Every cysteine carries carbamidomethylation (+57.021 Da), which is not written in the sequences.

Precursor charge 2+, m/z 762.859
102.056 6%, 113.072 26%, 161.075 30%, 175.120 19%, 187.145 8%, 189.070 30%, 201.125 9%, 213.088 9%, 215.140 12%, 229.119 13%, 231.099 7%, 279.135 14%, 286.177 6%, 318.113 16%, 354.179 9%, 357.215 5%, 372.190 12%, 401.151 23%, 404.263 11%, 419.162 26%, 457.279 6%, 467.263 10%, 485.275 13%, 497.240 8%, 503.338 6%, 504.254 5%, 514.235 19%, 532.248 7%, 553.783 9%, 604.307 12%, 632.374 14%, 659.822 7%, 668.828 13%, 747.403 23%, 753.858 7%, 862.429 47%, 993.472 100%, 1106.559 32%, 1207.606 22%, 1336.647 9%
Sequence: GMETIMDDEVTKR (confident, 99%)
Mods: none
Theoretical neutral mass: 1523.6960 Da
Source protein: Glycerol-3-phosphate acyltransferase 4 (GPAT4, Q86UL3)
Position in protein: 122-134
Protein's organism: Homo sapiens
Observed mass: 1523.703 Da
Order not shown by the fragments: G1-M2, T11-K12
Labelled peaks: 102.056 E immonium; 161.075 a2; 175.120 y1; 187.145 internal TI-28; 189.070 b2; 201.125 internal VT; 213.088 internal ET-18; 215.140 internal TI; 229.119 internal EV; 231.099 internal ET; 318.113 b3; 401.151 b4-18; 404.263 y3; 419.162 b4; 497.240 y8^2+; 503.338 y4; 504.254 a5; 514.235 b5-18; 532.248 b5; 553.783 y9^2+; 604.307 y10^2+; 632.374 y5; 659.822 y11-18^2+; 668.828 y11^2+; 747.403 y6; 753.858 prec-18^2+; 862.429 y7; 993.472 y8; 1106.559 y9; 1207.606 y10; 1336.647 y11

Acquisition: Sample origin: Homo sapiens. Conditions of this sample: extract: whole proteome; method: triplex SILAC (light/medium/heavy), basic reversed-phase fractionation, Q Exactive; silac mix: light DMSO, medium lenalidomide 1 uM, heavy lenalidomide 10 uM; fraction: 14. Protease for the digest: trypsin. Fragmentation by HCD.